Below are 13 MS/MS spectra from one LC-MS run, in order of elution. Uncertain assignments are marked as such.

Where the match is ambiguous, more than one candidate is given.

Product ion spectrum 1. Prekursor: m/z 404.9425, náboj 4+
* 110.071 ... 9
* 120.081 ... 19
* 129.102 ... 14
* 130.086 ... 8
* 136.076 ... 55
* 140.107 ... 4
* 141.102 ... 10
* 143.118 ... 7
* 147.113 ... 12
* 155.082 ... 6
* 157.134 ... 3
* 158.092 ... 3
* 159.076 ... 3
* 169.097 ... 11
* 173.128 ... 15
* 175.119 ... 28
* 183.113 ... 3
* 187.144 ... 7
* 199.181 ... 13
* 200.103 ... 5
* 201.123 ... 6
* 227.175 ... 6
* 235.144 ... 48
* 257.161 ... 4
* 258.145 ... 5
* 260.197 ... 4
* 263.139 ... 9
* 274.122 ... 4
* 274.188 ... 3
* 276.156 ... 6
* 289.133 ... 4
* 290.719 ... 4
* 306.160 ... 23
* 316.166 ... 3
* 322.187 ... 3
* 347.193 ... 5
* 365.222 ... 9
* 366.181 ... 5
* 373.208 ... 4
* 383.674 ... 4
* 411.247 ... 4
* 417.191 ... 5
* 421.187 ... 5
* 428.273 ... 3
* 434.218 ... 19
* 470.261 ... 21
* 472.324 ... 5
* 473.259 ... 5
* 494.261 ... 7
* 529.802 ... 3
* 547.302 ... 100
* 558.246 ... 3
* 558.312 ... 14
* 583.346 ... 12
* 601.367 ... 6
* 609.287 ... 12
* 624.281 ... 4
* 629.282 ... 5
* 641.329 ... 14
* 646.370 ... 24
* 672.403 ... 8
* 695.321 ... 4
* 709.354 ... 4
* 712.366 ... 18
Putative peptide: TGTITTFEHAHN[Deamidated]MR
Posterior probability: 98%
Close rivals: none
Formula: C68H105N21O23S | Calculated mass: 1615.7413 Da | Precursor mass error: -0.2 ppm | Explained intensity: 16% | Protein match: Elongation factor 2 (EEF2, P13639) | Neutral mass: 1615.741 Da
Matched peaks: 110.071 is imm. H, 120.081 is imm. F, 158.092 is y(1)-NH3+, 159.076 is b(2)+, 175.119 is y(1)+, 289.133 is y(2)-NH3+, 306.160 is y(2)+, 373.208 is b(4)+, 383.674 is y(6)++, 421.187 is y(3)+, 558.246 is y(4)+, 629.282 is y(5)+

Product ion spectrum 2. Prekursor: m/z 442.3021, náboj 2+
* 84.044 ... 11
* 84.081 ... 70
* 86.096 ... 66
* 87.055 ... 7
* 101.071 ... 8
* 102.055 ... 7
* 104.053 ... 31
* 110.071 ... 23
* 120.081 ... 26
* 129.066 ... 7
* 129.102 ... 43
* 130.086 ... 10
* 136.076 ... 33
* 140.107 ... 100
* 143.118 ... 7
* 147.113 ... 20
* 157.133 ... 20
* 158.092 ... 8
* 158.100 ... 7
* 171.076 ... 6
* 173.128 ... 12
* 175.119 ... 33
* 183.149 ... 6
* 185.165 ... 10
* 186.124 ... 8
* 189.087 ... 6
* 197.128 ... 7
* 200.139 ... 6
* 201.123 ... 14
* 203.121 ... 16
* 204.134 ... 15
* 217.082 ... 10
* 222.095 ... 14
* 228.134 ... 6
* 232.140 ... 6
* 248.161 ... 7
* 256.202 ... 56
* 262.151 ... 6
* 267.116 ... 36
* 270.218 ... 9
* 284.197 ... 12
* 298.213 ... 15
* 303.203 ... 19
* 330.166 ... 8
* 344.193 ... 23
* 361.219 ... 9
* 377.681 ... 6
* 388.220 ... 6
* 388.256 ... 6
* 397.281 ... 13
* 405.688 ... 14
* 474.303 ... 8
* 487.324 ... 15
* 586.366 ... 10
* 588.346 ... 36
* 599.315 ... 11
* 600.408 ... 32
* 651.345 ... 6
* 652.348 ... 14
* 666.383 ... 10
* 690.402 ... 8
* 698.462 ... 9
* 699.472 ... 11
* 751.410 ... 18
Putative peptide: K[Propionyl]VIK[Propionyl]VGK
Posterior probability: 90%
Close rivals: none
Formula: C42H78N10O10 | Calculated mass: 882.5902 Da | Precursor mass error: -0.7 ppm | Explained intensity: 37% | Protein match: Isocitrate dehydrogenase [NAD] subunit beta, mitochondrial (IDH3B, O43837) | Neutral mass: 882.590 Da
Matched peaks: 84.081 is imm. K-NH3, 86.096 is imm. L/I, 129.102 is y(1)-H2O+, 130.086 is y(1)-NH3+, 147.113 is y(1)+, 157.133 is a(1)+, 186.124 is y(2)-H2O+, 204.134 is y(2)+, 256.202 is a(2)+, 284.197 is b(2)+, 303.203 is y(3)+, 397.281 is b(3)+, 487.324 is y(4)+, 600.408 is y(5)+, 699.472 is y(6)+

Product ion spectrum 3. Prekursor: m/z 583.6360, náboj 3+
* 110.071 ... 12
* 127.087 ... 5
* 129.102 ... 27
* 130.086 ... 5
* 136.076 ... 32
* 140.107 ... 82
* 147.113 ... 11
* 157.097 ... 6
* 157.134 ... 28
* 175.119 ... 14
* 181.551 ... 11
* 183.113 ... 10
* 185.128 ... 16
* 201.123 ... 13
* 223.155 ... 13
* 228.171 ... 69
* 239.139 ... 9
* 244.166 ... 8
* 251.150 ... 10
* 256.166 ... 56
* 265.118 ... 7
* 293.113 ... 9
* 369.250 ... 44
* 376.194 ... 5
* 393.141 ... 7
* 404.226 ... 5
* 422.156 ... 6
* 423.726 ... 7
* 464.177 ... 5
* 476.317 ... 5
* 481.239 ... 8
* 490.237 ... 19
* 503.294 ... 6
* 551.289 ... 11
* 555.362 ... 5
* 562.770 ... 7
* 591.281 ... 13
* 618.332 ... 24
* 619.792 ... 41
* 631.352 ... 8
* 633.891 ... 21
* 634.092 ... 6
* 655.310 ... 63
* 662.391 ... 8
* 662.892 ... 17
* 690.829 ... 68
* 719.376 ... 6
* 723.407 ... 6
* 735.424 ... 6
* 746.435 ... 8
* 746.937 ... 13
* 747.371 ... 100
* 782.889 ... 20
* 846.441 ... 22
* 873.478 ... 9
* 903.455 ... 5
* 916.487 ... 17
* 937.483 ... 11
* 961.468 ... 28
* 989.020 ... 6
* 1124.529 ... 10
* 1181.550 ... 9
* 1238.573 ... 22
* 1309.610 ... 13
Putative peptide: K[Propionyl]ALAAGGYDVEKNNSR
Posterior probability: 70%
Close rivals: [Propionyl]-KALAAGGYDVEKNNSR [20%]
Protein match: Histone H1.5 (H1-5, P16401) | Neutral mass: 1747.886 Da
Matched peaks for the first candidate: 136.076 is imm. Y, 157.134 is a(1)+, 175.119 is y(1)+, 185.128 is b(3)++, 228.171 is a(2)+, 239.139 is b(2)-NH3+, 256.166 is b(2)+, 369.250 is b(3)+, 376.194 is y(3)+, 393.141 is internal GGYD, 423.726 is y(7)++, 481.239 is y(8)++, 490.237 is y(4)+, 562.770 is y(9)++, 591.281 is y(10)++, 618.332 is y(5)+, 619.792 is y(11)++, 655.310 is y(12)++, 690.829 is y(13)++, 747.371 is y(6)+, 782.889 is y(15)++, 846.441 is y(7)+, 903.455 is b(9)+, 961.468 is y(8)+, 1124.529 is y(9)+, 1181.550 is y(10)+, 1238.573 is y(11)+, 1309.610 is y(12)+

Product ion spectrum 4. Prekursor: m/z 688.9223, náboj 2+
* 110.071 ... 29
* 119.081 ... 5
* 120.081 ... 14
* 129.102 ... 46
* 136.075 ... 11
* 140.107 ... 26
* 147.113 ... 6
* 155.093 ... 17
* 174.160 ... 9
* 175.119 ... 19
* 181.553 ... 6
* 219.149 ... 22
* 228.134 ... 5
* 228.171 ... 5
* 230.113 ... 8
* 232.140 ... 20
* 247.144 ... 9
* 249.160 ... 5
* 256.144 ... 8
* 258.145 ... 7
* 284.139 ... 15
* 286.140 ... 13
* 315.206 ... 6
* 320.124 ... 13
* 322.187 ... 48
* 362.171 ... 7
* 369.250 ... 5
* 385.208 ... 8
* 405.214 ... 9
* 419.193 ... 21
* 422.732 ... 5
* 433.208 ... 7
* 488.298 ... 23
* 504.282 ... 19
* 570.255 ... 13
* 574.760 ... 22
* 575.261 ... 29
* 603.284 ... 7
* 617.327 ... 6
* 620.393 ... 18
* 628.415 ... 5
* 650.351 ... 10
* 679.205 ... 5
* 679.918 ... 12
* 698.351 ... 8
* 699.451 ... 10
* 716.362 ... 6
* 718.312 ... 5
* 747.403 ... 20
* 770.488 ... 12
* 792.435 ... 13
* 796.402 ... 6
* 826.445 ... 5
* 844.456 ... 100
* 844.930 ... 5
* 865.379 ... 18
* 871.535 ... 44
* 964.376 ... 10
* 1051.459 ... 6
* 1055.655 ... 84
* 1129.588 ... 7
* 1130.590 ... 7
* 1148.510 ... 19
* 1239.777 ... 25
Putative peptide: HK[Propionyl]K[Propionyl]TAAQVLIR
Posterior probability: 90%
Close rivals: none
Formula: C62H109N19O16 | Calculated mass: 1375.8300 Da | Precursor mass error: +0.1 ppm | Explained intensity: 33% | Protein match: Aldo-keto reductase family 1 member B10 (AKR1B10, O60218) | Neutral mass: 1375.830 Da
Matched peaks: 110.071 is imm. H, 175.119 is y(1)+, 322.187 is b(2)+, 488.298 is b(3)-H2O+, 620.393 is y(10)++, 628.415 is y(5)+, 679.918 is precursor-H2O++, 699.451 is y(6)+, 770.488 is y(7)+, 871.535 is y(8)+, 1055.655 is y(9)+, 1239.777 is y(10)+

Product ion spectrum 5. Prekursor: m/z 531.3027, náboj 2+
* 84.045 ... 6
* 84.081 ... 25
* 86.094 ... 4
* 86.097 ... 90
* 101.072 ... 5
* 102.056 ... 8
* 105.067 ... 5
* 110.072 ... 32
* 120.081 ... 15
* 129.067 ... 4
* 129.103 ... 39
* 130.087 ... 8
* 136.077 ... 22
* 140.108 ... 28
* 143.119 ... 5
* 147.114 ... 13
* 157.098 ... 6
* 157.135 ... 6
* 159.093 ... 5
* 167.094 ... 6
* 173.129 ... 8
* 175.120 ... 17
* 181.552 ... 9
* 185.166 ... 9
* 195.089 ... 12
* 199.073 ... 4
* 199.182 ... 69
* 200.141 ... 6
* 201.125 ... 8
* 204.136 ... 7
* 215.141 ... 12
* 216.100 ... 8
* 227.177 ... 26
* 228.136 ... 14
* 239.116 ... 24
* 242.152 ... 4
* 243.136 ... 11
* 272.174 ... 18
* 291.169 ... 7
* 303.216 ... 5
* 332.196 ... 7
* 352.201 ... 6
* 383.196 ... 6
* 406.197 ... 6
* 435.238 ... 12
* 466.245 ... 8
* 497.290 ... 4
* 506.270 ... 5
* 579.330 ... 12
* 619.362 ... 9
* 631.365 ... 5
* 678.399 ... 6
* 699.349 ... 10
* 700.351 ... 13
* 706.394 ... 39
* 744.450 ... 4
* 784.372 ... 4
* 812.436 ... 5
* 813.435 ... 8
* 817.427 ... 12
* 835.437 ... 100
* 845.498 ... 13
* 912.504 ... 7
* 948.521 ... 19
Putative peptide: LLESK[Propionyl]YPR
Posterior probability: 90%
Close rivals: none
Formula: C49H80N12O14 | Calculated mass: 1060.5917 Da | Precursor mass error: -0.8 ppm | Explained intensity: 50% | Protein match: HEAT repeat-containing protein 1 (HEATR1, Q9H583) | Neutral mass: 1060.591 Da
Matched peaks: 84.045 is imm. E-H2O, 86.097 is imm. L/I, 102.056 is imm. E, 136.077 is imm. Y, 175.120 is y(1)+, 199.182 is a(2)+, 215.141 is internal LE-CO, 227.177 is b(2)+, 243.136 is internal LE, 272.174 is y(2)+, 435.238 is y(3)+, 619.362 is y(4)+, 706.394 is y(5)+, 817.427 is y(6)-H2O+, 835.437 is y(6)+, 948.521 is y(7)+

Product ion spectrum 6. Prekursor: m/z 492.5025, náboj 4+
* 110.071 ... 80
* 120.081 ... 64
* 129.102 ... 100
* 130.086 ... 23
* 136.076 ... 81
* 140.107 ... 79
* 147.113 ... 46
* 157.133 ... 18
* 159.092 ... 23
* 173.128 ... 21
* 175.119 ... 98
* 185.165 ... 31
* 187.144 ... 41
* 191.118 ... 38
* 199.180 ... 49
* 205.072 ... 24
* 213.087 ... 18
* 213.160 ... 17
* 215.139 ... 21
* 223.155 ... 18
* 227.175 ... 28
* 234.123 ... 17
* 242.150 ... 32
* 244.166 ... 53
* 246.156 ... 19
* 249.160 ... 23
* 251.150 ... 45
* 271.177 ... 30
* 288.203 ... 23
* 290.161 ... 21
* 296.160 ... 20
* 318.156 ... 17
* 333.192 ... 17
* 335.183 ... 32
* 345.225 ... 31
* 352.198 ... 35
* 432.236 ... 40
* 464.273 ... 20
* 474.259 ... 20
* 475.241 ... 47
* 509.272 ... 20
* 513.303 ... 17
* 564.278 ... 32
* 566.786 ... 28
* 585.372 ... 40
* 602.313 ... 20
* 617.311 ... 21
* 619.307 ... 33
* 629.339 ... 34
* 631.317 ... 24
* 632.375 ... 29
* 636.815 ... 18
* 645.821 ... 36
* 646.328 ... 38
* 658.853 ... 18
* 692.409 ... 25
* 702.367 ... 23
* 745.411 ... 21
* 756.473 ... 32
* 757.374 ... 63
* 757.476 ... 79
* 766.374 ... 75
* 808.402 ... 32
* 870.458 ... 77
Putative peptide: TLHPDLGTDK[Propionyl]DKEQWK
Posterior probability: 45%
Close rivals: TLHPDLGTDKDK[Propionyl]EQWK [30%]; none of these [25%]
Neutral mass: 1965.981 Da
Matched peaks for the first candidate: 110.071 is imm. H, 129.102 is y(1)-H2O+, 130.086 is y(1)-NH3+, 147.113 is y(1)+, 159.092 is imm. W, 187.144 is a(2)+, 215.139 is b(2)+, 333.192 is y(2)+, 352.198 is b(3)+, 509.272 is y(7)++, 564.278 is b(5)+, 566.786 is y(8)++, 617.311 is y(9)++, 636.815 is y(10)-H2O++, 645.821 is y(10)++, 646.328 is y(10)++ M+1, 702.367 is y(11)++, 808.402 is y(13)++

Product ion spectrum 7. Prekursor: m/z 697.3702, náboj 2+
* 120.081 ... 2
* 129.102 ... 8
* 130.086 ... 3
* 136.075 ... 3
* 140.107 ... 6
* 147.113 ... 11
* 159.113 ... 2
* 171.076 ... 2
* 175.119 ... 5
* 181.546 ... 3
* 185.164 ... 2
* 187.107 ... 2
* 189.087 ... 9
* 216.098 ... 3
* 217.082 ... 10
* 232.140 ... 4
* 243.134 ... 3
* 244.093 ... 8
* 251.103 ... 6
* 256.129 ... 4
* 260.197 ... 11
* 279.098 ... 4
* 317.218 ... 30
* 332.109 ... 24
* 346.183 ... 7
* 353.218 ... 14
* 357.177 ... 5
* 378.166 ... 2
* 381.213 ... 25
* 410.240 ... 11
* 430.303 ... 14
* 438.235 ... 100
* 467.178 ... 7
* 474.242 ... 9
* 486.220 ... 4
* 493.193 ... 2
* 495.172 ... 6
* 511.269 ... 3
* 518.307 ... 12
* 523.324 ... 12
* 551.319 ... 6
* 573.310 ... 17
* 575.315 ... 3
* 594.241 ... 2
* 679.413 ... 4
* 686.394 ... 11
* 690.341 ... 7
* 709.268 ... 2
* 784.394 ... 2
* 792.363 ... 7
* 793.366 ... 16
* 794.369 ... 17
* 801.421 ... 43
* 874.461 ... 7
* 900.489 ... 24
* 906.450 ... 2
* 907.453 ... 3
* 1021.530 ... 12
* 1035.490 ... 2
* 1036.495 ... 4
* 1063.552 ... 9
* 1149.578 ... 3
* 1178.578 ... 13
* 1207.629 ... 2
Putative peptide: VSSVFK[Propionyl]DEATVR
Posterior probability: 75%
Close rivals: none of these [25%]
Neutral mass: 1392.726 Da
Matched peaks: 120.081 is imm. F, 159.113 is a(2)+, 175.119 is y(1)+, 187.107 is b(2)+, 256.129 is b(3)-H2O+, 511.269 is y(8)++, 575.315 is y(5)+, 690.341 is y(6)+, 874.461 is y(7)+, 1021.530 is y(8)+, 1207.629 is y(10)+

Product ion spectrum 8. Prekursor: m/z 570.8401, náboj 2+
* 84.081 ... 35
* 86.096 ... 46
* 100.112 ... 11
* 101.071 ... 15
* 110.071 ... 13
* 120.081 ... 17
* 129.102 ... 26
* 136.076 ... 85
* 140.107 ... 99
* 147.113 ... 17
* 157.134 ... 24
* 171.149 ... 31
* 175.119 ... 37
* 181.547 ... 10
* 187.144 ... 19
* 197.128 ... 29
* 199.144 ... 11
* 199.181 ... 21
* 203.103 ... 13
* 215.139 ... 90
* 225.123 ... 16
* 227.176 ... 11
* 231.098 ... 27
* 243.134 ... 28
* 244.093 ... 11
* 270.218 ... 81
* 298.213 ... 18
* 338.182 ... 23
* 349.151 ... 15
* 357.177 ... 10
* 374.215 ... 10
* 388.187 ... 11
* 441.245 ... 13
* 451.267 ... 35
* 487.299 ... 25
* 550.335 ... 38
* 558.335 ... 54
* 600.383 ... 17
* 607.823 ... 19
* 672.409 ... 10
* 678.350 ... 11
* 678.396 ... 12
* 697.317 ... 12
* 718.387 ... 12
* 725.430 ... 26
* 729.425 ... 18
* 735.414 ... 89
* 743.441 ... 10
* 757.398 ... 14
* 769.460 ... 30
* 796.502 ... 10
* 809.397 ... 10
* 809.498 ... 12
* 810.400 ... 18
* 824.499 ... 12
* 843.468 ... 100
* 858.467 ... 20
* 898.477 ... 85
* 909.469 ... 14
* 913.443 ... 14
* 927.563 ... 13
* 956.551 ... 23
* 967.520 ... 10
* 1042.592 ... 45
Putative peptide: K[Propionyl]LNEILQAR
Posterior probability: 90%
Close rivals: none
Formula: C50H89N15O15 | Calculated mass: 1139.6663 Da | Precursor mass error: -0.5 ppm | Explained intensity: 24% | Neutral mass: 1139.666 Da
Matched peaks: 86.096 is imm. L/I, 101.071 is imm. Q, 157.134 is a(1)+, 175.119 is y(1)+, 270.218 is a(2)+, 298.213 is b(2)+, 357.177 is internal LNE, 374.215 is y(3)+, 487.299 is y(4)+, 600.383 is y(5)+, 729.425 is y(6)+, 843.468 is y(7)+, 956.551 is y(8)+

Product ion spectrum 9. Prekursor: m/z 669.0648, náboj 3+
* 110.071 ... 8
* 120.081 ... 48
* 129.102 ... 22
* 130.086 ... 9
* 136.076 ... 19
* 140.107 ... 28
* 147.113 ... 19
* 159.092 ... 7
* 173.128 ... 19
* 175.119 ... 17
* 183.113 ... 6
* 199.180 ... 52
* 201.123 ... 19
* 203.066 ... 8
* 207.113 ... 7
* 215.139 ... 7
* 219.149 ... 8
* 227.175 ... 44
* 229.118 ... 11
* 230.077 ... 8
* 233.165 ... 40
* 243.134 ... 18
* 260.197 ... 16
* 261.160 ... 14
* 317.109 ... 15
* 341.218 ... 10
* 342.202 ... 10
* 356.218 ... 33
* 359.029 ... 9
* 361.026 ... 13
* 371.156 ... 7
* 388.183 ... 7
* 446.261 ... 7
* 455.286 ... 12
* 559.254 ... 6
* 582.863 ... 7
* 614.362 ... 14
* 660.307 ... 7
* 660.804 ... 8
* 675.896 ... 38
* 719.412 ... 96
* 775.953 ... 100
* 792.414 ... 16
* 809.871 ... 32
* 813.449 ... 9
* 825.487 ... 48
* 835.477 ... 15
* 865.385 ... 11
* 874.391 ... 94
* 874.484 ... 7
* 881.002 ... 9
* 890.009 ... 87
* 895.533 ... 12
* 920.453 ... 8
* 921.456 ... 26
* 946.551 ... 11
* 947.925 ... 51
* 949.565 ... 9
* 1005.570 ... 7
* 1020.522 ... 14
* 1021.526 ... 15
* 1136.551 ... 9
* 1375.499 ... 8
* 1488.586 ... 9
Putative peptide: LLEVLSGERLPK[Propionyl]PTK[Propionyl]GR
Posterior probability: 80%
Close rivals: none of these [20%]
Neutral mass: 2004.173 Da
Matched peaks: 173.128 is internal LS-CO, 175.119 is y(1)+, 183.113 is internal LS-H2O, 199.180 is a(2)+, 201.123 is internal LS, 215.139 is internal LE-CO, 227.175 is b(2)+, 229.118 is internal EV, 243.134 is internal LE, 342.202 is internal LEV, 356.218 is b(3)+, 455.286 is b(4)+, 582.863 is y(9)++, 614.362 is y(5)+, 675.896 is y(11)++, 719.412 is y(12)++, 775.953 is y(13)++, 825.487 is y(14)++, 881.002 is y(15)-H2O++, 890.009 is y(15)++, 895.533 is y(7)+, 946.551 is y(16)++

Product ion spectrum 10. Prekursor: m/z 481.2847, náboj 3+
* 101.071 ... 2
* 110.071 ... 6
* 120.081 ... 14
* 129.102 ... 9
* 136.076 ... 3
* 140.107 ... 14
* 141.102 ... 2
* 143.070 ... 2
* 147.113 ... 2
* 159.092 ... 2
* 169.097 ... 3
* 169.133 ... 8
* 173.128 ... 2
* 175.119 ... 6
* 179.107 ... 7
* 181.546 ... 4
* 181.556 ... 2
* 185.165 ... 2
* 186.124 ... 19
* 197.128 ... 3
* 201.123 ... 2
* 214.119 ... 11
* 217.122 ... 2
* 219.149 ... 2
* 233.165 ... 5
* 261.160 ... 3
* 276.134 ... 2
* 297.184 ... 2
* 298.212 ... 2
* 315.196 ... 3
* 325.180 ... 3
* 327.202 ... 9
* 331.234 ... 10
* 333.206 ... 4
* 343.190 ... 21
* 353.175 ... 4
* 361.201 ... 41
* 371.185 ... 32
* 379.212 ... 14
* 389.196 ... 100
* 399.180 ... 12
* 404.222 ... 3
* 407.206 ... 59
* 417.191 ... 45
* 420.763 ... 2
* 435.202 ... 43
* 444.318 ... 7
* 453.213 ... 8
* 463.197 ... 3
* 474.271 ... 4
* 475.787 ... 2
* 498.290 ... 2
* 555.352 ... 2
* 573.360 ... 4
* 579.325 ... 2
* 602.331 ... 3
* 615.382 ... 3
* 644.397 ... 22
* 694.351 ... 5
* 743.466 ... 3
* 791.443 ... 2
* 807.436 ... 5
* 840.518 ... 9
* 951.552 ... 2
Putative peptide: NVIFQPVAELK[Propionyl]K
Posterior probability: 90%
Close rivals: none
Formula: C68H112N16O18 | Calculated mass: 1440.8341 Da | Precursor mass error: -1.2 ppm | Explained intensity: 21% | Protein match: ATP-dependent 6-phosphofructokinase, platelet type (PFKP, Q01813) | Neutral mass: 1440.832 Da
Matched peaks: 101.071 is imm. Q, 120.081 is imm. F, 129.102 is y(1)-H2O+, 147.113 is y(1)+, 186.124 is a(2)+, 214.119 is b(2)+, 327.202 is b(3)+, 331.234 is y(2)+, 420.763 is y(7)++, 444.318 is y(3)+, 474.271 is b(4)+, 475.787 is y(8)-H2O++, 555.352 is y(4)-H2O+, 573.360 is y(4)+, 602.331 is b(5)+, 644.397 is y(5)+, 743.466 is y(6)+, 840.518 is y(7)+, 951.552 is y(8)-NH3+

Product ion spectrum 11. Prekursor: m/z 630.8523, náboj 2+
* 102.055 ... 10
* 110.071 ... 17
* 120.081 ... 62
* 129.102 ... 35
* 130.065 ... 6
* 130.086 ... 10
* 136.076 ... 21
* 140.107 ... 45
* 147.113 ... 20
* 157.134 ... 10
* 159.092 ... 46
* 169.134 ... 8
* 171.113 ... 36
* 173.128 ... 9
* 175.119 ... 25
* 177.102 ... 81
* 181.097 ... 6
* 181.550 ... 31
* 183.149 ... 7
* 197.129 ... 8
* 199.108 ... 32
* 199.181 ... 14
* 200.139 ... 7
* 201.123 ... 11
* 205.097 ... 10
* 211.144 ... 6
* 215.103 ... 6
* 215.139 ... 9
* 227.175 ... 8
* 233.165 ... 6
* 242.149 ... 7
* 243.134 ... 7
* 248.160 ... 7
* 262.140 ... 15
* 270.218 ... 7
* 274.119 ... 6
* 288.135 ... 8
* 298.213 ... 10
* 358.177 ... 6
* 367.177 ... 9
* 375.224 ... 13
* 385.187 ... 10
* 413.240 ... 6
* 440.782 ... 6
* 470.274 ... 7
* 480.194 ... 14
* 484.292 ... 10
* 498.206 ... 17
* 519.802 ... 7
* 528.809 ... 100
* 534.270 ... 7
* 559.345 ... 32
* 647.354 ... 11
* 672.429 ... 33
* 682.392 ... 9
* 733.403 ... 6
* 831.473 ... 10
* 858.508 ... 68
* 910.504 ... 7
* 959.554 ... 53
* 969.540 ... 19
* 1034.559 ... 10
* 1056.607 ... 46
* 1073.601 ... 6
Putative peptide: GFPTWLK[Propionyl]LDK
Posterior probability: 90%
Close rivals: none
Formula: C62H93N13O15 | Calculated mass: 1259.6914 Da | Precursor mass error: -1.1 ppm | Explained intensity: 64% | Protein match: Ezrin (EZR, P15311) | Neutral mass: 1259.690 Da
Matched peaks: 120.081 is imm. F, 129.102 is y(1)-H2O+, 130.086 is y(1)-NH3+, 147.113 is y(1)+, 159.092 is imm. W, 171.113 is internal PT-CO, 177.102 is a(2)+, 181.097 is internal PT-H2O, 199.108 is internal PT, 205.097 is b(2)+, 262.140 is y(2)+, 270.218 is internal LK[Propionyl]-CO, 288.135 is internal TW, 298.213 is internal LK[Propionyl], 375.224 is y(3)+, 385.187 is b(4)-H2O+, 413.240 is internal K[Propionyl]LD, 484.292 is internal WLK[Propionyl], 519.802 is y(8)-H2O++, 528.809 is y(8)++, 559.345 is y(4)+, 672.429 is y(5)+, 682.392 is internal PTWLK[Propionyl], 858.508 is y(6)+, 959.554 is y(7)+, 1056.607 is y(8)+

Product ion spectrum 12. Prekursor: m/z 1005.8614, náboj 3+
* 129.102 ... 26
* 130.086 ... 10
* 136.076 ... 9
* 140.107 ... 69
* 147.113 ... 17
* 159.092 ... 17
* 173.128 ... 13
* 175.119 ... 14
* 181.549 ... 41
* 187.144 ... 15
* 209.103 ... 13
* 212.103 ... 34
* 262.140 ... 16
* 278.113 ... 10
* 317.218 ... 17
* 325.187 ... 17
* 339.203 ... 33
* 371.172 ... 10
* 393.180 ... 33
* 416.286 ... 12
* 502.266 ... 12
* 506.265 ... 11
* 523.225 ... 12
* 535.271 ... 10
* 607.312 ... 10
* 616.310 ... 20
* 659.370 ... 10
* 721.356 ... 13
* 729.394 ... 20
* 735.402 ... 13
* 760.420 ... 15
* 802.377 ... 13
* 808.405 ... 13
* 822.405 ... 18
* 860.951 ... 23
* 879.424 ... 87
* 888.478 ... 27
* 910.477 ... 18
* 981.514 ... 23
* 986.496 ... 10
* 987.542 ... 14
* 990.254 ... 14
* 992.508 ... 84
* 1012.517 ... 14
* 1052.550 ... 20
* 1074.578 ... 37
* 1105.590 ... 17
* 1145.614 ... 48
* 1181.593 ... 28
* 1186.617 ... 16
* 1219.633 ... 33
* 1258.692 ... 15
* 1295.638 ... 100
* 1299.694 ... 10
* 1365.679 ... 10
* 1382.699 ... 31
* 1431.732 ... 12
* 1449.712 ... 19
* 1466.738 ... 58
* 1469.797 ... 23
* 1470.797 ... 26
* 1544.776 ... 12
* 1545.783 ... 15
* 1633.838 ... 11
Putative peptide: AMKEENVK[Propionyl]TVLMNPNIASVQTNEVGLK picked at isotope +2
Posterior probability: 85%
Close rivals: none of these [15%]
Formula: C129H221N35O43S2 | Calculated mass: 3012.5624 Da | Explained intensity: 32% | Protein match: Carbamoyl-phosphate synthase [ammonia], mitochondrial (CPS1, P31327) | Neutral mass: 3014.562 Da (M+2 peak)
Matched peaks: 129.102 is y(1)-H2O+, 130.086 is y(1)-NH3+, 147.113 is y(1)+, 317.218 is y(3)+, 325.187 is internal PNI, 393.180 is b(7)-NH3++, 416.286 is y(4)+, 535.271 is b(9)-H2O++, 659.370 is y(6)+, 735.402 is y(14)++, 760.420 is y(7)+, 802.377 is b(7)+, 888.478 is y(8)+, 981.514 is y(26)+++, 986.496 is b(8)+, 987.542 is y(9)+, 1074.578 is y(10)+, 1145.614 is y(11)+, 1186.617 is b(10)+, 1258.692 is y(12)+, 1299.694 is b(11)+, 1469.797 is y(14)+, 1470.797 is y(14)+ M+1, 1544.776 is b(13)+, 1545.783 is b(13)+ M+1

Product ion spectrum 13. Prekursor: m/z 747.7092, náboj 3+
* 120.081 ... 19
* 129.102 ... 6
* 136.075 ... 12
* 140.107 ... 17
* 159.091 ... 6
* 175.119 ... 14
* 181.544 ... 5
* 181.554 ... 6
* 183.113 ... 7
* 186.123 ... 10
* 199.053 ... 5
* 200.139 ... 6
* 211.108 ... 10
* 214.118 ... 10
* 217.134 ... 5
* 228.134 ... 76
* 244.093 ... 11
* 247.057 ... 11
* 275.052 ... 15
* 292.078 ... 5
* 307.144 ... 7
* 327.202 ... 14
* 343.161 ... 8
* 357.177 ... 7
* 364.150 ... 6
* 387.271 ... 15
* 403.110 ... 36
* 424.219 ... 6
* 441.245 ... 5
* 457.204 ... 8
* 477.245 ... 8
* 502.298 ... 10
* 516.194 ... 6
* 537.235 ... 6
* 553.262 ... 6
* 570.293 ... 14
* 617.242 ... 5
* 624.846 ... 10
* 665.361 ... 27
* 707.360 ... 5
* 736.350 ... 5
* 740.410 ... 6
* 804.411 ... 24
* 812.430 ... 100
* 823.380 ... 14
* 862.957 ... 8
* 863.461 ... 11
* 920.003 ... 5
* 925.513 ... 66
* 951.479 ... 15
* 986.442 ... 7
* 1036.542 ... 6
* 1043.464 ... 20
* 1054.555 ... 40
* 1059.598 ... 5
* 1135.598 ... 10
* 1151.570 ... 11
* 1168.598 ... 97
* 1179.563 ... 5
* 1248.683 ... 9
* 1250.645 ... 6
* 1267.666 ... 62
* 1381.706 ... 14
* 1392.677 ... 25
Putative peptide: GLAK[Propionyl]GWAPTFLGYSMQGLC[Carbamidomethyl]K
Posterior probability: 35%
Close rivals: none of these [65%]
Neutral mass: 2240.106 Da
Matched peaks: 120.081 is imm. F, 129.102 is y(1)-H2O+, 136.075 is imm. Y, 159.091 is imm. W, 307.144 is y(2)+, 477.245 is y(4)+, 736.350 is y(6)+, 740.410 is b(7)+, 823.380 is y(7)+, 986.442 is y(8)+, 1043.464 is y(9)+

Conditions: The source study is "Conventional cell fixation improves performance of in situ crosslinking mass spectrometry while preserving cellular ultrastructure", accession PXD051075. Species in the dataset: Escherichia coli and Homo sapiens. Conditions of this sample: strain: A549; material: cells; treatment: 4% formaldehyde fixation; dose: 1 mM labeling reagent; time: 30 min labeling; medium: Ham's F-12K with 10% FBS. The peptides result from digestion with trypsin. Run on Orbitrap Eclipse, fragmented with HCD.